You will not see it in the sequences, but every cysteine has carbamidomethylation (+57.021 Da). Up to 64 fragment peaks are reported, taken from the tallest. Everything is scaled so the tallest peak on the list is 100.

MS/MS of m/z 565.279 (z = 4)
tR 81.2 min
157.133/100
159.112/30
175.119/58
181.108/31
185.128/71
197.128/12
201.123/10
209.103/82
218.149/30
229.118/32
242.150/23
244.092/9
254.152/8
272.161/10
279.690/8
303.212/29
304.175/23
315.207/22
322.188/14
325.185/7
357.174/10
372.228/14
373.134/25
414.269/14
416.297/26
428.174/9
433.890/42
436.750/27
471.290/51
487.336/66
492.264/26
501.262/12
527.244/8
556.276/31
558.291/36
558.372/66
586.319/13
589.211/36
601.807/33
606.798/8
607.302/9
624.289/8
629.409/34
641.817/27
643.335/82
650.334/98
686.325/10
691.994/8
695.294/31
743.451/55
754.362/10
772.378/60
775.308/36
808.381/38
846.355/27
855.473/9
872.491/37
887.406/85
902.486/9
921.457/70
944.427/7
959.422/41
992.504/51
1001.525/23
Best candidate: LASVKDDDDPSNEENAAAIKR
Assignment confidence: 0.99
Mods: none; Intensity explained: 51%; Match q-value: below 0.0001; Protein match: SH3 domain-containing protein (TRIADDRAFT_59818, B3S6I6); Location: 278-298
Ions assigned: a2 at 157.133, y1 at 175.119, b2 at 185.128, internal NE at 244.092, b3-H2O at 254.152, b3 at 272.161, y5++ at 279.690, y2 at 303.212, y6++ at 315.207, y7++ at 372.228, internal NEE at 373.134, y3 at 416.297, internal PSNE at 428.174, y12+++ at 433.890, y8++ at 436.750, y4 at 487.336, y9-H2O++ at 492.264, y10++ at 558.291, y5 at 558.372, y11++ at 601.807, y6 at 629.409, y12-NH3++ at 641.817, y12++ at 650.334, y19+++ at 691.994, y7 at 743.451, y8-NH3 at 855.473, y8 at 872.491, y17++ at 944.427, b9 at 959.422, y9 at 1001.525

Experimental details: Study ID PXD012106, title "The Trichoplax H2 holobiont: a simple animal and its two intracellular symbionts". The biological source of the sample is Trichoplax sp. H2. The sample: material: whole animals. Digested with trypsin. Precursors were fragmented using HCD; instrument: Q Exactive.